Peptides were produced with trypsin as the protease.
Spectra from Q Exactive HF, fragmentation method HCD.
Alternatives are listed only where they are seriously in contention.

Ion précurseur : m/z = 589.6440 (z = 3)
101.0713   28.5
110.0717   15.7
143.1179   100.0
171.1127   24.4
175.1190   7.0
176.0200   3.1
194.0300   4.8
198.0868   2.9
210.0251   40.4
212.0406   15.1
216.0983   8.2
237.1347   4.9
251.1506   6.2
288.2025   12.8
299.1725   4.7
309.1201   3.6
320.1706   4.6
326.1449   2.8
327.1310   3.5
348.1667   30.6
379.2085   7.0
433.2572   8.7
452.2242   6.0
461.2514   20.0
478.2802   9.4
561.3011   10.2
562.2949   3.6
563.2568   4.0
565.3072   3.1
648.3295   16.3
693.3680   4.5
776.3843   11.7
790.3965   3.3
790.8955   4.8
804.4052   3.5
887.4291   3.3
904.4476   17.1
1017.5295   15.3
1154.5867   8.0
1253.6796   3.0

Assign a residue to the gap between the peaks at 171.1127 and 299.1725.
For a gap of 128.0598, the match is glutamine (Q), with residue mass 128.0586.

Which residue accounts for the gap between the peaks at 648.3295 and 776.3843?
Peak-to-peak difference 128.0548; matches glutamine (Q), residue mass 128.0586.

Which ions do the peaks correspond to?
y1 +R (175.1190), y2 +L (288.2025), y5 +GSE (561.3011), y6 +S (648.3295), y7 +Q (776.3843), y8 +Q (904.4476), y9 +L (1017.5295), y10 +H (1154.5867), b2 +GI (171.1127), b3 +Q (299.1725), y8-NH3 (887.4291), y14-NH3^2 (790.3965), a2 (143.1179), internal QS-H2O (198.0868), internal QS (216.0983), internal VH (237.1347), internal HL (251.1506), internal HLQ (379.2085), internal SQVH (452.2242), internal QVHL (478.2802), immonium Q (101.0713), immonium H (110.0717), y14-NH3^2 13C (790.8955)

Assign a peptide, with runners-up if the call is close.
GIQSQVHLQQSGSELR
Confidence in the match: almost certain
Other possibilities: none

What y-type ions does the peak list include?
y1, y2, y5, y6, y7, y8, y9 and y10.

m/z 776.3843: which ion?
It is y7 at m/z 776.3843: the last 7 residues (QSGSELR), charge 1+.

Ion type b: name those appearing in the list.
b2 and b3.

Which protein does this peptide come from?
Immunoglobulin heavy variable V15-2 (Ighv15-2, A0A0A6YX72), residues 16 to 31.